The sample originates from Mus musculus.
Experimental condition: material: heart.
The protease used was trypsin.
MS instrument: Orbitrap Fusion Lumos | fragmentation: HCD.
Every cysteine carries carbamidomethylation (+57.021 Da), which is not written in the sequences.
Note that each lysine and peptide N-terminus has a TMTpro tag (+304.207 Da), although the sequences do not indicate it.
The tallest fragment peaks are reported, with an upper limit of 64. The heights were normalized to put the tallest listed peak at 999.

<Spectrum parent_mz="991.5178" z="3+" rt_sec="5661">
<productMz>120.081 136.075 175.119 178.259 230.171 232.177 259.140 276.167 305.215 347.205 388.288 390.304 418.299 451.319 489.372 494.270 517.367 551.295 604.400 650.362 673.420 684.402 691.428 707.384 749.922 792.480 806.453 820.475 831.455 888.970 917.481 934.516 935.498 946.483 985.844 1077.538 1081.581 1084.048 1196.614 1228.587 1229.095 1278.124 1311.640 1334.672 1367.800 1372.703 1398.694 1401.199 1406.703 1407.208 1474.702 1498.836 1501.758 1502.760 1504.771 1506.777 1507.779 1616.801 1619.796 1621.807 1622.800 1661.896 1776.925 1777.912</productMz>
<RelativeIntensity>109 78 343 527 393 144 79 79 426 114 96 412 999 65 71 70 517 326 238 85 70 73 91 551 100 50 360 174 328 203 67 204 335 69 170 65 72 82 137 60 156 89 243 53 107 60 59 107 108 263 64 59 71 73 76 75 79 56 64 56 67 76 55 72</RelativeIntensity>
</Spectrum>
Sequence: LVSSENFDDYMKEVGVGFATR
Estimated confidence: very strong
Modified residues: only the fixed ones
Chemical formula: C120[13C]14H208N28[15N]4O41S
Calculated mass: 2971.5247 Da
Backbone bonds with an ion: 20 of 20
Protein's organism: Mus musculus
Precursor neutral mass: 2971.532 Da
Order not shown by the fragments: none
Identified fragments: 120.081 imm F, 136.075 imm Y, 175.119 y1, 259.140 y2-NH3, 276.167 y2, 305.215 tag ion, 347.205 y3, 390.304 a1, 418.299 b1, 489.372 a2, 494.270 y4, 517.367 b2, 551.295 y5, 604.400 b3, 650.362 y6, 673.420 b4-H2O, 684.402 y10(2+), 691.428 b4, 707.384 y7, 749.922 y11(2+), 792.480 a5, 806.453 y8, 820.475 b5, 831.455 y12(2+), 888.970 y13(2+), 934.516 b6, 935.498 y9, 946.483 y14(2+), 985.844 prec-NH3(3+), 1081.581 b7, 1084.048 b13(2+), 1196.614 b8, 1228.587 y19(2+), 1229.095 y19(2+)+i, 1278.124 y20(2+), 1311.640 b9, 1367.800 y10, 1474.702 b10, 1498.836 y11, 1661.896 y12, 1776.925 y13